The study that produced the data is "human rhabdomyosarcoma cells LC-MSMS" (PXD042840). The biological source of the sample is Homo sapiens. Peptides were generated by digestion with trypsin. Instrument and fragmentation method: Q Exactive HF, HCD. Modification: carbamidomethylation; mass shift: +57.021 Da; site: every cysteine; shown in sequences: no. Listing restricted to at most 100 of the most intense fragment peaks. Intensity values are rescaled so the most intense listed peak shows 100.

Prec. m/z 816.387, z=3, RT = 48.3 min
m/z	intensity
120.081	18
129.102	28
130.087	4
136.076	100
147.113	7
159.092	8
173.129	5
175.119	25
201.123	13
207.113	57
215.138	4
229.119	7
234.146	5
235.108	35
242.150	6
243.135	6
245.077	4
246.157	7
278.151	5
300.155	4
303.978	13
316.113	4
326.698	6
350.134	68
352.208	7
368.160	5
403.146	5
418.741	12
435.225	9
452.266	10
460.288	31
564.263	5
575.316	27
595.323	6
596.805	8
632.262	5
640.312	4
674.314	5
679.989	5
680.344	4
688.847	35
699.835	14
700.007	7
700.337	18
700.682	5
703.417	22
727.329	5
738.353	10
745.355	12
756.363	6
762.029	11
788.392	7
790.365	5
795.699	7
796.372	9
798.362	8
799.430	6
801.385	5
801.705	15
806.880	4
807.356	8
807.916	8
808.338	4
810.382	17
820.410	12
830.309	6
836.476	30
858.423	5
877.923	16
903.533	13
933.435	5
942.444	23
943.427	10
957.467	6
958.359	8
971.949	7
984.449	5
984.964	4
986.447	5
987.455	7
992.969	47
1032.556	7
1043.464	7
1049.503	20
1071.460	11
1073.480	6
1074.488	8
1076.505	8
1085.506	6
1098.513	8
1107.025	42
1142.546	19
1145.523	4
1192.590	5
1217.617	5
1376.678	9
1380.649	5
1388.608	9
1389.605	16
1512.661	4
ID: YADLTEDQLPSCESLKDTIAR with a sodium ion in place of a proton (+21.982 Da) (unlocalised) (good)
Protein match: Phosphoglycerate mutase 1 (PGAM1, P18669)
Explained peaks: 136.076 imm(Y), 350.134 b3, 207.113 a2, 992.969 y17^2, 1107.025 y19^2, 688.847 y12^2, 235.108 b2, 460.288 y4, 575.316 y5, 175.119 y1, 942.444 y16^2, 703.417 y6, 1049.503 y18^2, 1142.546 y20^2, 810.382 p-H2O^3, 877.923 y15^2, 201.123 internal-SL, 903.533 y8, 762.029 y20^3, 1071.460 b9, 452.266 y8^2, 738.353 y19^3, 1376.678 y12, 1098.513 y19-NH3^2, 596.805 y10^2, 352.208 y6^2, 700.007 y18^3, 1043.464 a9, 1032.556 y9, 229.119 internal-DL, 246.157 y2, 830.309 b7, 242.150 internal-QL, 173.129 internal-SL-CO, 1192.590 y10, 564.263 b5, 984.449 y17-NH3^2, 933.435 y16-H2O^2, 300.155 internal-ADL, 640.312 y11^2, 215.138 internal-LT